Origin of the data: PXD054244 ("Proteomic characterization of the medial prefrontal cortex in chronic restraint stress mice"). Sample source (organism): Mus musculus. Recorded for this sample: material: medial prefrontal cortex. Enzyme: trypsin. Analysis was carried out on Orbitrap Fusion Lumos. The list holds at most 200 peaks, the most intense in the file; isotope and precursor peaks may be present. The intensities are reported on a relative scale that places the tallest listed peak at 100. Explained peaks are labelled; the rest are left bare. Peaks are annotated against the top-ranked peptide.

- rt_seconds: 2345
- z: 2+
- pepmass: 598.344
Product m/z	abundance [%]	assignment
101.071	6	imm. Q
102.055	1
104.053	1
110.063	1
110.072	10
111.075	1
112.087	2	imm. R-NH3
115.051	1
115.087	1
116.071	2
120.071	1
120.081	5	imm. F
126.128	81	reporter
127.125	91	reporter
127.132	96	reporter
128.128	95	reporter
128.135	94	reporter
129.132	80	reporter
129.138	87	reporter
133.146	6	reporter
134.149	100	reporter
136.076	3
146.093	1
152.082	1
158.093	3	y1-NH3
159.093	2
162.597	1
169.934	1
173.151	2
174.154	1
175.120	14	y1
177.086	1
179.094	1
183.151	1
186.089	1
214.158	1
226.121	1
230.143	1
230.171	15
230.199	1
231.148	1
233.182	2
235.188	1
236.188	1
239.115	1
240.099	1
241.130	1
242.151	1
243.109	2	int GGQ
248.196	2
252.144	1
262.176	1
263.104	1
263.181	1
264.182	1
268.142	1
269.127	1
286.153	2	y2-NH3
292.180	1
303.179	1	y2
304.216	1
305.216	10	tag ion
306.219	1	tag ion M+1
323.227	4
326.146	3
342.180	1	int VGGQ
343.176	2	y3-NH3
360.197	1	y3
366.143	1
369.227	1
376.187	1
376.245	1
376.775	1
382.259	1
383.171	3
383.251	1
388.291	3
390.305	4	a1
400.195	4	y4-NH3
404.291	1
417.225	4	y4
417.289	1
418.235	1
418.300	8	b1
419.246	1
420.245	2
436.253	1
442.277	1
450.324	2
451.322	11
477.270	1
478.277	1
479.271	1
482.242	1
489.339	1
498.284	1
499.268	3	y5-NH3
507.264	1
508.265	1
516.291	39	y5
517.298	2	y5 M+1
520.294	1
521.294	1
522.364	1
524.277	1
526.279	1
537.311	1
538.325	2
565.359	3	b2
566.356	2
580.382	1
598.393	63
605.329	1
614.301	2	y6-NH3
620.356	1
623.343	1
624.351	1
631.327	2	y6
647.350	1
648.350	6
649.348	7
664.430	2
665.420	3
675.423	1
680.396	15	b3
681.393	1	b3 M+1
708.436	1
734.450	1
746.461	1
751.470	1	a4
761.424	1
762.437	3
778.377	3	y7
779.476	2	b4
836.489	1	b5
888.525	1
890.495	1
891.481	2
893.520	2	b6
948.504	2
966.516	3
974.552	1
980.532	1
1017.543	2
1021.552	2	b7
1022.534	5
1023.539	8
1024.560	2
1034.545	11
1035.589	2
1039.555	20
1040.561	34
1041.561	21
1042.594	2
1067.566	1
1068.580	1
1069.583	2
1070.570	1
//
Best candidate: (tmtpro)-LFDVGGQR
Assignment confidence: 99%
Other contenders: none found
PTMs: a TMTpro tag on the N-terminus; Elemental formula: C47[13C]7H87N13[15N]2O15; Theoretical neutral mass: 1194.6682 Da; Matched intensity: 72%; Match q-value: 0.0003; Protein: Guanine nucleotide-binding protein G(o) subunit alpha (Gnao1, P18872); Residues: 199-206; Taxon: Mus musculus; Observed mass: 1194.673 Da; Residues whose order the peaks leave open: none